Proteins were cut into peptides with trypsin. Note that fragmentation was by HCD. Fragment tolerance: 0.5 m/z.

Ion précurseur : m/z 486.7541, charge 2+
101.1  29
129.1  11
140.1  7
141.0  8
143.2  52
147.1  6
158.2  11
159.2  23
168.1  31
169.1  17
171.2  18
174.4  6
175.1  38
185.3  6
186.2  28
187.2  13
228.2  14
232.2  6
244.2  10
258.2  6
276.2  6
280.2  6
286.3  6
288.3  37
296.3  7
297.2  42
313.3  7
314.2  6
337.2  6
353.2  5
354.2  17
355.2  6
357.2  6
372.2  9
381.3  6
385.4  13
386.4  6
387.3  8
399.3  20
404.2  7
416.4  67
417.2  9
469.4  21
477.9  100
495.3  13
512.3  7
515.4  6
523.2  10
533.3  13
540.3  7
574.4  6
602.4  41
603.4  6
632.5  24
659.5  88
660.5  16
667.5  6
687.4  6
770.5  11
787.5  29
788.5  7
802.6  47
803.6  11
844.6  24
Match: QGQGWQLR 99%
PTMs: none
Elemental formula: C42H65N15O12
Error: -0.1 ppm
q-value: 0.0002
From protein: Exopolyphosphatase (DR_A0185, Q9RYW9)
Location: 471-478
Order taken from the database: none
Peaks accounted for: prec-H2O^2+ (477.9); y_5 (659.5); y_3 (416.4); b_3-NH3 (297.2); y_4 (602.4); y_1 (175.1); y_2 (288.3); b_2-H2O (168.1); a_1 (101.1); y_6 (787.5); b_2 (186.2); y_7 (844.6); immonium W (159.2); y_3-NH3 (399.3); b_4-NH3 (354.2); y_5 M+1 (660.5); a_2 or y_1-NH3 (158.2); y_6-NH3 or a_7 (770.5); y_3 M+1 (417.2); b_3-H2O (296.3); b_5-NH3 (540.3); y_6 M+1 (788.5); b_3 (314.2); b_6-H2O (667.5); a_3 (286.3); b_4-NH3 M+1 (355.2); y_4 M+1 (603.4); b_4-H2O (353.2)